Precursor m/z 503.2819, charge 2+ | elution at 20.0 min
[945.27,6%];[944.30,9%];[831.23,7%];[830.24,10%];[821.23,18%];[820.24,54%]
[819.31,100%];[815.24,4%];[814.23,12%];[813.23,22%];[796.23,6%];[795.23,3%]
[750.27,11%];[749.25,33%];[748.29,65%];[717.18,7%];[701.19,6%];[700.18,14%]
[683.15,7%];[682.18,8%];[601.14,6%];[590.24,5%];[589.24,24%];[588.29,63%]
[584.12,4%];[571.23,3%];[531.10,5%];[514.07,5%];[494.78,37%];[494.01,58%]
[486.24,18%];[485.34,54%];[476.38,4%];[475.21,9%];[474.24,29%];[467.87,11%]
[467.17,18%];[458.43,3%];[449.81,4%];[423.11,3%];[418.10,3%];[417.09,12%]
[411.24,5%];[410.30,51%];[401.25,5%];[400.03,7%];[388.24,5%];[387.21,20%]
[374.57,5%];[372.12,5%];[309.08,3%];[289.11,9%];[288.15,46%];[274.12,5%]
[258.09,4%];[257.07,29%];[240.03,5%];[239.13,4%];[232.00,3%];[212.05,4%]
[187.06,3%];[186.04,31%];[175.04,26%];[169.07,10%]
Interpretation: WTIMVSLR
Estimated confidence: weak, 40%
Other possibilities: none close
Measured neutral mass: 1004.549 Da
Annotation:
[945.27,6%] "?";[944.30,9%] "?";[831.23,7%] "?";[830.24,10%] "?";[821.23,18%] "?";[820.24,54%] "y7 M+1"
[819.31,100%] "y7";[815.24,4%] "?";[814.23,12%] "?";[813.23,22%] "?";[796.23,6%] "?";[795.23,3%] "?"
[750.27,11%] "?";[749.25,33%] "?";[748.29,65%] "?";[717.18,7%] "?";[701.19,6%] "?";[700.18,14%] "?"
[683.15,7%] "?";[682.18,8%] "?";[601.14,6%] "?";[590.24,5%] "?";[589.24,24%] "y5-NH3 M+1";[588.29,63%] "y5-NH3"
[584.12,4%] "?";[571.23,3%] "?";[531.10,5%] "?";[514.07,5%] "?";[494.78,37%] "?";[494.01,58%] "precursor-H2O^2"
[486.24,18%] "?";[485.34,54%] "?";[476.38,4%] "?";[475.21,9%] "y4 M+1";[474.24,29%] "y4";[467.87,11%] "?"
[467.17,18%] "?";[458.43,3%] "?";[449.81,4%] "?";[423.11,3%] "?";[418.10,3%] "?";[417.09,12%] "?"
[411.24,5%] "?";[410.30,51%] "y7^2";[401.25,5%] "?";[400.03,7%] "?";[388.24,5%] "?";[387.21,20%] "?"
[374.57,5%] "?";[372.12,5%] "?";[309.08,3%] "?";[289.11,9%] "?";[288.15,46%] "y2";[274.12,5%] "?"
[258.09,4%] "?";[257.07,29%] "?";[240.03,5%] "?";[239.13,4%] "?";[232.00,3%] "?";[212.05,4%] "?"
[187.06,3%] "?";[186.04,31%] "?";[175.04,26%] "y1";[169.07,10%] "?"

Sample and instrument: Cleavage enzyme: trypsin. How were the ions fragmented? By CID. Fragment m/z values are accurate only to about 0.5.